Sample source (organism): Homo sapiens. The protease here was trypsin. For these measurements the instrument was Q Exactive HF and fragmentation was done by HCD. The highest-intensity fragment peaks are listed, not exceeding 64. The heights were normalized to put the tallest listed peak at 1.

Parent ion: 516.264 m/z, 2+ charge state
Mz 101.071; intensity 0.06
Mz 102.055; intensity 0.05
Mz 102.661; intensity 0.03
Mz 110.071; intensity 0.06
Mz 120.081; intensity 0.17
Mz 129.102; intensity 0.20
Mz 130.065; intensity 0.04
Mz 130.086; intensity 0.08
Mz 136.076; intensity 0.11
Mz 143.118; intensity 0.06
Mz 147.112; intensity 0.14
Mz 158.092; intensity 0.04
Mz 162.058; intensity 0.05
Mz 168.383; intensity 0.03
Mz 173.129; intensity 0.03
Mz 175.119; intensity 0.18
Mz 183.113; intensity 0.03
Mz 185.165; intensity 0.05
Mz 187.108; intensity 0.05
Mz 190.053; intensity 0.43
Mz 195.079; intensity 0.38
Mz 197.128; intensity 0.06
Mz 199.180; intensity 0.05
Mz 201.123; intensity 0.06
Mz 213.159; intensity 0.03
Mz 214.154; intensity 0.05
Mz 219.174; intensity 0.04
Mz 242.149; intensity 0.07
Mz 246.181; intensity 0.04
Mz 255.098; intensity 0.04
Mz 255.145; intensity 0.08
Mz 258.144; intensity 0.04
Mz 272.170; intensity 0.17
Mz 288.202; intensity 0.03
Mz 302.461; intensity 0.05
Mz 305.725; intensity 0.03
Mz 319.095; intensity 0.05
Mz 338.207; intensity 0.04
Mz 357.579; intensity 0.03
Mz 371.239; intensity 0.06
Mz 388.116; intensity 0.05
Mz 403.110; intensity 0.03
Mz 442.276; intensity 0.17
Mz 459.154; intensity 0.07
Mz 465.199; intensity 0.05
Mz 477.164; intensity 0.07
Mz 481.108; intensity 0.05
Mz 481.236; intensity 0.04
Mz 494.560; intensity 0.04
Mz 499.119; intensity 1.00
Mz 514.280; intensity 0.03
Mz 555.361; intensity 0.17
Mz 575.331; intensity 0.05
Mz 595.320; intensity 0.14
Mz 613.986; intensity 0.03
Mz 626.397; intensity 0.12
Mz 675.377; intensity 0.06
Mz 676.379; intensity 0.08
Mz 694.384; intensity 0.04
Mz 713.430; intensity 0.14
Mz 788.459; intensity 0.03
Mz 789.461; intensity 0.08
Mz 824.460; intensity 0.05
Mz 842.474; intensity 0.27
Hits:
1. [Acetyl]-M[Oxidation]ESALAVPR (99%)
Matched intensity: 37% | From protein: Trans-3-hydroxy-L-proline dehydratase (L3HYPDH, Q96EM0) | Protein positions: 1-9 | Precursor neutral mass: 1030.513 Da
Marked peaks:
102.055 → imm E
158.092 → y1-NH3
162.058 → a1
175.119 → y1
190.053 → b1
255.098 → b2-CH4SO
255.145 → y2-NH3
272.170 → y2
319.095 → b2
371.239 → y3
388.116 → b3-H2O
442.276 → y4
459.154 → b4-H2O
477.164 → b4
555.361 → y5
626.397 → y6
713.430 → y7
824.460 → y8-H2O
842.474 → y8